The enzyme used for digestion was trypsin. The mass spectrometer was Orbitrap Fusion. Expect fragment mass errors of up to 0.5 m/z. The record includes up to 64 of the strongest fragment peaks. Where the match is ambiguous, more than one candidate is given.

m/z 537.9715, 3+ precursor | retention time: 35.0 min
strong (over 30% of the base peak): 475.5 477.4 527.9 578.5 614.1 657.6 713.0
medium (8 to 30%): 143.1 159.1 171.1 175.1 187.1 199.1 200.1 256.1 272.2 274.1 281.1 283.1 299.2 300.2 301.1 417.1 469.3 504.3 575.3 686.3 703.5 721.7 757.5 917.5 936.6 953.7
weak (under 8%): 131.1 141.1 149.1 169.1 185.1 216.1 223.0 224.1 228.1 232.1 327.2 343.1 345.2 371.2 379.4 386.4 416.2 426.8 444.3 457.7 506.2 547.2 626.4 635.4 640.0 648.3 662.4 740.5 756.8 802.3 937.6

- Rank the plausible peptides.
  VAQSATTPVMVVRPR (prob. 99%)

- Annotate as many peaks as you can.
  657.6 (y12²⁺), 477.4 (y8²⁺), 578.5 (y10²⁺), 614.1 (y11²⁺), 527.9 (y9²⁺), 721.7 (y13²⁺), 143.1 (a2), 953.7 (y8), 171.1 (b2), 299.2 (b3), 281.1 (b3-H2O), 175.1 (y1), 272.2 (y2), 626.4 (y5), 756.8 (y14²⁺), 740.5 (y6-NH3)

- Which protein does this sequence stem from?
  Universal stress protein MSMEG_3950/MSMEI_3859 (MSMEG_3950, A0QZA1), residues 280 to 294.

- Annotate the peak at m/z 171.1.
  The identity of the m/z 171.1 peak is b2: the first 2 residues (VA), charge 1+.

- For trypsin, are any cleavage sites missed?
  None present.